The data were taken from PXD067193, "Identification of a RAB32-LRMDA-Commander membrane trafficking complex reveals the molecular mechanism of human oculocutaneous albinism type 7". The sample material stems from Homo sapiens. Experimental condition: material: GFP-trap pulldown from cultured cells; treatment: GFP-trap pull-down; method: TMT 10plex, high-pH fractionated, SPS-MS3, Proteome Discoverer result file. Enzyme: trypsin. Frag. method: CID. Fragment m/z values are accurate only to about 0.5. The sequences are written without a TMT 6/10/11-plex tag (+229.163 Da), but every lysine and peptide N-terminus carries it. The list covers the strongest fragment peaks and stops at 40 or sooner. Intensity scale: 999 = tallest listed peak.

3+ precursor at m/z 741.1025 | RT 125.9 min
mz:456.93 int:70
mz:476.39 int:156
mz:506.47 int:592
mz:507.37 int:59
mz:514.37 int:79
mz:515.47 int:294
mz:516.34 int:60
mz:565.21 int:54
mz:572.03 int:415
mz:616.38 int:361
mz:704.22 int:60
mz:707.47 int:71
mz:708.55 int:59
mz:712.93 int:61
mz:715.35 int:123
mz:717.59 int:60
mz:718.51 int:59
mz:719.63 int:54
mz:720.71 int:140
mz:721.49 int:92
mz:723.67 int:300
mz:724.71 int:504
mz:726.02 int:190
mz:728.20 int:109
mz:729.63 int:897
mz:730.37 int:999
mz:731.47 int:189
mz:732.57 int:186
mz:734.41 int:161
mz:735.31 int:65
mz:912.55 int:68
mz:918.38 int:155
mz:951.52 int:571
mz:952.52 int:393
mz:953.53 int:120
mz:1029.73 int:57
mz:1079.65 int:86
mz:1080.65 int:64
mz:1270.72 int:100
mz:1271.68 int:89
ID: QGVPAFTVLQPEGPLAVLR
Posterior probability: 0.60
Peak labels:
| m/z | ion |
|---|---|
| 951.52 | y9 |
| 476.39 | y9 2+ |
| 1079.65 | y10 |
| 514.37 | b3 |
| 1029.73 | b8 |
| 515.47 | b8 2+ |
| 572.03 | b9 2+ |
| 1270.72 | b10 |
| 918.38 | b16 2+ |
| 707.47 | y7-H2O |
| 912.55 | b7-H2O |
| 952.52 | y9 M+1 |
| 1080.65 | y10 M+1 |
| 1271.68 | b10 M+1 |